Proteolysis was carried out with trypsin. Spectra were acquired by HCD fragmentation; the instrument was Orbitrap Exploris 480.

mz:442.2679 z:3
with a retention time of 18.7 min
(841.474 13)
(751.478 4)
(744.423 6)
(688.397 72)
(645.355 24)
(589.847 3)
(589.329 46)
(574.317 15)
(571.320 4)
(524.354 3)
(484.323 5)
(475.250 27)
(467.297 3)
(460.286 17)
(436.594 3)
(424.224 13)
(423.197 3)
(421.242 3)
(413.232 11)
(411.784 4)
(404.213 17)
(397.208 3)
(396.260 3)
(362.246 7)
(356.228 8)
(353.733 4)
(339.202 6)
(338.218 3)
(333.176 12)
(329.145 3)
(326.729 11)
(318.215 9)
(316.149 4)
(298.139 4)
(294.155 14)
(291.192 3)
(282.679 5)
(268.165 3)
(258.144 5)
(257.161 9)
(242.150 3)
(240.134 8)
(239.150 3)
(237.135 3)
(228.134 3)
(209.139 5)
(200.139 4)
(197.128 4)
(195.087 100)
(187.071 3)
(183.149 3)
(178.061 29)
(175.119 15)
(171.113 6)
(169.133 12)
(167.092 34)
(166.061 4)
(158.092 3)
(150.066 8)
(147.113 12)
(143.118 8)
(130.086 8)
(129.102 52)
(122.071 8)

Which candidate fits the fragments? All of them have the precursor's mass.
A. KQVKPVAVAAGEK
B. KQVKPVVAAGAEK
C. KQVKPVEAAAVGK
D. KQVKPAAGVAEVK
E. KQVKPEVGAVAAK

Best fit: A
b and y ions that find a matching peak: 16 for A, 12 for B, 10 for C, 9 for D and 9 for E.

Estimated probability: 99%
Peak identities:
* 129.102 = y1-H2O+
* 167.092 = y3++
* 475.250 = y5+
* 645.355 = y7+
* 404.213 = y4+
* 574.317 = y6+
* 841.474 = y9+
* 147.113 = y1+
* 333.176 = y3+
* 257.161 = b2+
* 130.086 = y1-NH3+
* 356.228 = b3+
* 240.134 = b2-NH3+
* 744.423 = y8+
* 339.202 = b3-NH3+
* 484.323 = b4+
* 258.144 = y2-H2O+
* 282.679 = b5-NH3++
* 316.149 = y3-NH3+
* 751.478 = b7+
* 291.192 = b5++
* 338.218 = b3-H2O+
* 239.150 = b2-H2O+
* 268.165 = int PVA
* 421.242 = y9++
* 467.297 = b4-NH3+
* 396.260 = int KPVA
* 329.145 = int AAGE
* 436.594 = precursor-NH3+++
* 589.847 = b12++
* 242.150 = int AVA
Further peaks fit a co-eluting peptide: GHVESVVR, 2+, precursor 441.74. Ions: y1+ 175.119, b2+ 195.087, b3+ 294.155, b4+ 423.197, y4+ 460.286, y5+ 589.329, y6+ 688.397